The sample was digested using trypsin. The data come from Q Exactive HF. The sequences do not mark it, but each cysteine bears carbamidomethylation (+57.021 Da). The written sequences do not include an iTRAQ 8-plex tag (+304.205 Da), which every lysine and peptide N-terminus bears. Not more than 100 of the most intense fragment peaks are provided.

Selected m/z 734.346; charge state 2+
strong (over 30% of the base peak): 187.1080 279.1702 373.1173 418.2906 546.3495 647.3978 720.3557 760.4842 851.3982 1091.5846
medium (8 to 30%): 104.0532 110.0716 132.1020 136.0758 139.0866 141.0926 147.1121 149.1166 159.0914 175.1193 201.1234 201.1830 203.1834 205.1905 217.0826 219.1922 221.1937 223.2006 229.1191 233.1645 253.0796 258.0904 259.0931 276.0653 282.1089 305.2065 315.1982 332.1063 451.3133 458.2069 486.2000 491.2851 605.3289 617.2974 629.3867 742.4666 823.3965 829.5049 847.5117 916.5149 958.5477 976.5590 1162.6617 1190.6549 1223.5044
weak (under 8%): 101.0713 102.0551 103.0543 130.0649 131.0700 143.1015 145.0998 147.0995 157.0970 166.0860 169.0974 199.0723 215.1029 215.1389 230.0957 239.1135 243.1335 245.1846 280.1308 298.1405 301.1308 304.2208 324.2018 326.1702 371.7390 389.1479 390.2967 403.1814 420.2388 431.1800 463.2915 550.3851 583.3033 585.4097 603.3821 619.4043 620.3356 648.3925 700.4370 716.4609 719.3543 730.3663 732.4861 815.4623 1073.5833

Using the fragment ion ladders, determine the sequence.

The precursor sits at m/z 734.346 with charge 2+, so the neutral mass is 1466.677 Da.

y-ion ladder, read starting at the C-terminus, from H2O plus a proton (19.018):
y1 132.1020: +113.0842 = L/I
y2 245.1846: +113.0826 = L/I
y? 617.2974: +372.1128 = a gap, left open
Delta (MH+ - last y): 850.39 = a gap, left open

b ladder (N-terminus first), start = proton (1.007):
b1 491.2851: +490.2778 = W with the terminal +304.21
b2 605.3289: +114.0438 = N
b3 720.3557: +115.0268 = D
b4 851.3982: +131.0425 = M
b? 1223.5044: +372.1062 = a gap, left open
Going from the last b ion to the whole peptide (MH+ minus water): 226.17 = maybe L/I + L/I

Result: WNDM[372.1062 Da]LL, incomplete where a mass is shown. Read L as L or I.

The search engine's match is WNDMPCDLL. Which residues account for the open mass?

PC[Carbamidomethyl]D accounts for the 372.1062 gap (calc. 372.110).
Calculated mass 1466.684 Da; observed 1466.677 Da.

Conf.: firm, 98%
Interpreted peaks: 132.1020 = y(1) +L, 245.1846 = y(2) +L, 617.2974 = y(5) +PCD, 491.2851 = b(1) +W, 605.3289 = b(2) +N, 720.3557 = b(3) +D, 851.3982 = b(4) +M, 1223.5044 = b(7) +PCD, 463.2915 = a(1), 823.3965 = a(4), 373.1173 = int(PCD), 389.1479 = int(CDL), 486.2000 = int(PCDL), 104.0532 = imm(M), 159.0914 = imm(W)